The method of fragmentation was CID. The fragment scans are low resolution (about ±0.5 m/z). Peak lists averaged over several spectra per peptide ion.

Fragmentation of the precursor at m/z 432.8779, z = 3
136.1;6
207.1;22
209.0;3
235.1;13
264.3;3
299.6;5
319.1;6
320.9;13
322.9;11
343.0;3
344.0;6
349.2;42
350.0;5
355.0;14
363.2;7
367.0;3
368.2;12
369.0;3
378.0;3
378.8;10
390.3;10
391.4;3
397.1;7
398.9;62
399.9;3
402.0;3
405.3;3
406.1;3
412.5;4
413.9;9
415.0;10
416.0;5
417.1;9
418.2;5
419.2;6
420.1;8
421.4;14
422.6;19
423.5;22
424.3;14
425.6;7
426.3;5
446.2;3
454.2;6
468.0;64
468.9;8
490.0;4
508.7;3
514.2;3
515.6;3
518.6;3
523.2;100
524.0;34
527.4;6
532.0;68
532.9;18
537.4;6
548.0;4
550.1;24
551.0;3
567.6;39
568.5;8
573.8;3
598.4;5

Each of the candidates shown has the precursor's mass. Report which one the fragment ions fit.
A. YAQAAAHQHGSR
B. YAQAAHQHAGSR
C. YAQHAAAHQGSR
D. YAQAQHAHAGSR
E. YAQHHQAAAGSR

It is D, YAQAQHAHAGSR. Matched fragment ions of the b and y series: 10 for A, 13 for B, 10 for C, 16 for D and 12 for E.

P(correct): 0.99
Identified fragments:
| m/z | ion |
|---|---|
| 207.1 | a2 |
| 235.1 | b2 |
| 319.1 | y3 |
| 355.0 | y10^3 |
| 363.2 | b3 |
| 368.2 | y7^2 |
| 378.8 | y11^3 |
| 390.3 | y4 |
| 391.4 | y4 13C |
| 417.1 | b4-NH3 |
| 468.0 | y9^2 |
| 527.4 | y5 |
| 532.0 | y10^2 |
| 567.6 | y11^2 |
| 598.4 | y6 |